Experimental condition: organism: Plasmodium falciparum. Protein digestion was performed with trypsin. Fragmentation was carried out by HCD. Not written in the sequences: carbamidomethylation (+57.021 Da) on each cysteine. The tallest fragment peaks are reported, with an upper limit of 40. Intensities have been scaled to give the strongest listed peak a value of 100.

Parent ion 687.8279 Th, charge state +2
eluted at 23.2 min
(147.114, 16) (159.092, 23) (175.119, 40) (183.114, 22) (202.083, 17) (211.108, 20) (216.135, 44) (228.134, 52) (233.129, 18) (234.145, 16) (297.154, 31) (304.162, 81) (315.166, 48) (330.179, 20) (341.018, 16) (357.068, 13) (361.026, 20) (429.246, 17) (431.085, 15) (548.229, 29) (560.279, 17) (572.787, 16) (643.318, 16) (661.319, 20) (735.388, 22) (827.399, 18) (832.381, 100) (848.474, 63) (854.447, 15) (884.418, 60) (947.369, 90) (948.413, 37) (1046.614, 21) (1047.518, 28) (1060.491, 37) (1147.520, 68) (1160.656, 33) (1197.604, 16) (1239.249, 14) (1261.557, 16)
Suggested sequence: INSLDGNIEDER - very strong
Mods: none; Elemental formula: C55H91N17O24; Theoretical neutral mass: 1373.6423 Da; Precursor mass error: -0.8 ppm; Intensity explained: 44%; Cleavages seen: 8 of 11; Measured neutral mass: 1373.641 Da; Order taken from the database: L4-D5, G6-N7, E9-D10
Assignments: y1 (175.119), y2 (304.162), y4 (548.229), y5 (661.319), y7 (832.381), y9 (1060.491), y10 (1147.520), y11 (1261.557), b2 (228.134), b3 (315.166), b2-NH3 (211.108), b3-H2O (297.154), internal-NS (202.083)